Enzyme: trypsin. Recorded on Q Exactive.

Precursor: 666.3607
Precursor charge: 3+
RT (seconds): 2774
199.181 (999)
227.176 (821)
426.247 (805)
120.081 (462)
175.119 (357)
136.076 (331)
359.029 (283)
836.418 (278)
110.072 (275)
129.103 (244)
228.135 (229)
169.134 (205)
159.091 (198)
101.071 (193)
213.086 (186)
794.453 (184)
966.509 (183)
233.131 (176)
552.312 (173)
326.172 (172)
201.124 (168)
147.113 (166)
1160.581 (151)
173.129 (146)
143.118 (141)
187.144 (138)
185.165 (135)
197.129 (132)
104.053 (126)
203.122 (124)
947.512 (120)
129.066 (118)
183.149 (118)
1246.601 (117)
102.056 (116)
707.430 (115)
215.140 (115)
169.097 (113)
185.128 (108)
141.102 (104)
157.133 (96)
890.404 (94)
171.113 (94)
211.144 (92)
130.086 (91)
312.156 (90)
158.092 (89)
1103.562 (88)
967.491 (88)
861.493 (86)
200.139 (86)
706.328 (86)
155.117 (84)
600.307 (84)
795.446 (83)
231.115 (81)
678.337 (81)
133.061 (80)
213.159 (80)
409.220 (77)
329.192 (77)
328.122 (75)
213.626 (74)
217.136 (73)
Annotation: y1 (175.119), y3 (329.192), y4 (426.247), y4 2+ (213.626), y8 (794.453), y10 (966.509), y11 (1103.562), y12 (1160.581), y16 2+ (836.418), b2 (227.176), y1-NH3 (158.092), y4-NH3 (409.220), a2 (199.181), internal PA-CO (141.102), internal AL-CO (157.133), internal PA (169.097), internal VP-CO (169.134), internal LP-CO (183.149), internal AL (185.128), internal IV-CO (185.165), internal VP (197.129), internal LP (211.144), internal PD (213.086), internal IV (213.159), internal VPD (312.156), internal PDL (326.172), internal PDLWGH (706.328), imm H (110.072), imm W (159.091)
Top candidate: LIVPDLWGHGDSPALPPGR (99%)
Modifications: none
Molecular formula: C92H141N25O25
Error: +3.6 ppm
Intensity explained: 56%
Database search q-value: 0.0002